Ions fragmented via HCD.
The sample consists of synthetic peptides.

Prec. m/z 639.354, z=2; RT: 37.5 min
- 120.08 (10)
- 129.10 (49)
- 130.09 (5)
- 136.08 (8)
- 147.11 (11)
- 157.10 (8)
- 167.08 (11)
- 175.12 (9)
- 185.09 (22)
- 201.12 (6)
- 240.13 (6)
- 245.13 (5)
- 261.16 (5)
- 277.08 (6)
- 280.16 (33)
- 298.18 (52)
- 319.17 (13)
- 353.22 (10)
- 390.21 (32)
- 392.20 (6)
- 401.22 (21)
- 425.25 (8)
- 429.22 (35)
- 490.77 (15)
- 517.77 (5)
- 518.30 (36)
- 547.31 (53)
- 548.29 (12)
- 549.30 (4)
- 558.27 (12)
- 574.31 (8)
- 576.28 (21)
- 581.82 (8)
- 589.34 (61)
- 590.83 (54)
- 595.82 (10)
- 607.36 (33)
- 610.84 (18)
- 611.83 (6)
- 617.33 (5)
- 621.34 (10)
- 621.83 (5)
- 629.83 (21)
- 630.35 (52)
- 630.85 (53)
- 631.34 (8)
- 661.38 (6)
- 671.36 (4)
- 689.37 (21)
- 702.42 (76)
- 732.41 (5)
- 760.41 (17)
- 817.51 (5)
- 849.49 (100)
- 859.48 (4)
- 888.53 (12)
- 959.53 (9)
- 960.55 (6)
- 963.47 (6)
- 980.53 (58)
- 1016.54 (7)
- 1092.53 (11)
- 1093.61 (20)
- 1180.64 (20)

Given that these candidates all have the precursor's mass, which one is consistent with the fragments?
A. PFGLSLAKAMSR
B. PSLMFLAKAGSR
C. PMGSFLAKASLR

(B)
Matched ions (b and y): 4 for A, 21 for B and 3 for C.

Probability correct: 0.99
Assigned peaks: 120.08 [immonium F], 157.10 [a2], 167.08 [b2-H2O], 175.12 [y1], 185.09 [b2], 201.12 [internal SL], 245.13 [internal LM], 261.16 [internal FL], 280.16 [b3-H2O], 298.18 [b3], 319.17 [y3], 390.21 [y4], 392.20 [internal LMF], 401.22 [a4], 425.25 [y8^2], 429.22 [b4], 490.77 [y9^2], 518.30 [y5], 547.31 [y10^2], 548.29 [a5], 558.27 [b5-H2O], 576.28 [b5], 581.82 [y11-H2O^2], 589.34 [y6], 590.83 [y11^2], 630.35 [precursor-H2O^2], 630.85 [precursor-H2O^2 isotope], 661.38 [a6], 671.36 [b6-H2O], 689.37 [b6], 702.42 [y7], 732.41 [a7], 760.41 [b7], 849.49 [y8], 959.53 [b9], 980.53 [y9], 1093.61 [y10], 1180.64 [y11]